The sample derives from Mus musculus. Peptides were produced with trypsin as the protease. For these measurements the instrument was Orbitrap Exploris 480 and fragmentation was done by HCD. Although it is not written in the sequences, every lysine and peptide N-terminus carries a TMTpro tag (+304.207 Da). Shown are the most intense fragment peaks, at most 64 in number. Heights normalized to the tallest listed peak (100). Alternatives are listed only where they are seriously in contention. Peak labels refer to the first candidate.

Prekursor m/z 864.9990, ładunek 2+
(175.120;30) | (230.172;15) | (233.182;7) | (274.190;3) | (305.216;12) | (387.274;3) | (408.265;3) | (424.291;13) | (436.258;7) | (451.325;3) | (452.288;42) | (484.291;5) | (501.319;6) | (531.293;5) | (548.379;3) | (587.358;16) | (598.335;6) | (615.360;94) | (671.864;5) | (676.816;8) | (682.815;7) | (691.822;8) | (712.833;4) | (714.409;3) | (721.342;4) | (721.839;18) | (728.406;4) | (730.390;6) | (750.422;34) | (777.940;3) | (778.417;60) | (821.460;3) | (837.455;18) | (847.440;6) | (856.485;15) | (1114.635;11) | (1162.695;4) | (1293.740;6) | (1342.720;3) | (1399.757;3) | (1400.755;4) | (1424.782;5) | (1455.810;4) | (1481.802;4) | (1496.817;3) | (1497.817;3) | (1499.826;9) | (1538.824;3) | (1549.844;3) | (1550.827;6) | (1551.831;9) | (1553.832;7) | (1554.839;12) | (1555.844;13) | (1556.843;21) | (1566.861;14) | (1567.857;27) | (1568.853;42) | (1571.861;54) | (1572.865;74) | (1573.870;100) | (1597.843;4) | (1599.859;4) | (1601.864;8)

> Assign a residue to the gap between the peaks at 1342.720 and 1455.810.
gap=113.090; residue=leucine or isoleucine (L/I); residue mass=113.084

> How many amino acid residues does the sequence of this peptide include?
Length: 9 residues.

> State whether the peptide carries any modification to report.
No reportable modification.

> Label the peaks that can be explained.
175.120  y1 +R
274.190  y2 +V
387.274  y3 +L
501.319  y4 +N
615.360  y5 +N
730.390  y6 +D
1162.695  y7 +K
1293.740  y8 +M
436.258  b1 +M
1114.635  b4 +MKD
1342.720  b6 +NN
671.864  b6++
1455.810  b7 +L
728.406  b7++
777.940  b8++ +V
484.291  y4-NH3
598.335  y5-NH3
408.265  a1
856.485  parent-NH3++
305.216  cleaved tag

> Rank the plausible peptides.
MMKDNNLVR (high, 99%)

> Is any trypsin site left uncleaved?
The chain stayed uncut after K3, which makes 1.

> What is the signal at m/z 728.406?
Identity of m/z 728.406: b7++ - the first 7 residues (MMKDNNL), charge 2+.

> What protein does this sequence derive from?
Plasma membrane calcium-transporting ATPase 2 (Atp2b2, Q9R0K7), residues 429 to 437 (shared; other genes: 3).